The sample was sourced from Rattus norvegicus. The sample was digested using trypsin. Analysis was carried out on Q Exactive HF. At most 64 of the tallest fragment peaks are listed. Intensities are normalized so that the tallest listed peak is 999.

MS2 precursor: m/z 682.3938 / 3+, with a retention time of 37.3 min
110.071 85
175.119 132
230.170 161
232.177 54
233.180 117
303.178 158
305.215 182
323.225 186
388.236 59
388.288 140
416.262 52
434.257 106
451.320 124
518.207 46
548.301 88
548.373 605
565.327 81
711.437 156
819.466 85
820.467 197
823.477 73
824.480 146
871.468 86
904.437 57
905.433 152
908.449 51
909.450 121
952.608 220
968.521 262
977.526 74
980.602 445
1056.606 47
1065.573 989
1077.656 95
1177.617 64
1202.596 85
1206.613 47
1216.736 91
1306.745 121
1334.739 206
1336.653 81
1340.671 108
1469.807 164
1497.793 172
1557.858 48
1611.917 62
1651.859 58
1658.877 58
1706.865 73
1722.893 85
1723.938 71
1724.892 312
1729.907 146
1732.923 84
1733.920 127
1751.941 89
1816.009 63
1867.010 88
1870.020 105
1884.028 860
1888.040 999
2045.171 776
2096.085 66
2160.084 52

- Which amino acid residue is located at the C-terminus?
  K, lysine.

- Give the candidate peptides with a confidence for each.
  [TMTpro]-ENK[TMTpro]PPC[Carbamidomethyl]YPK[TMTpro] [high, 99%]

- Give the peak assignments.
  1065.573  y6
2045.171  parent
548.373  y2
980.602  b3
968.521  y5
952.608  a3
1334.739  b6
305.215  tag ion
1497.793  b7
1469.807  a7
711.437  y3
451.320  y1
1306.745  a6
434.257  b1
1077.656  b4
548.301  b2
871.468  y4
1611.917  y8
518.207  internal PPC[Carbamidomethyl]Y

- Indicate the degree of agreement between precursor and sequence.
  Taking 682.3938 as the calculated m/z, the error equals -0.1 ppm.

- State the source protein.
  Ubiquitin carboxyl-terminal hydrolase 8 (Usp8, D3ZN39), residues 706 to 714.

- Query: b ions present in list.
  b1, b2, b3, b4, b6 and b7.

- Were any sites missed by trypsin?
  Zero missed sites.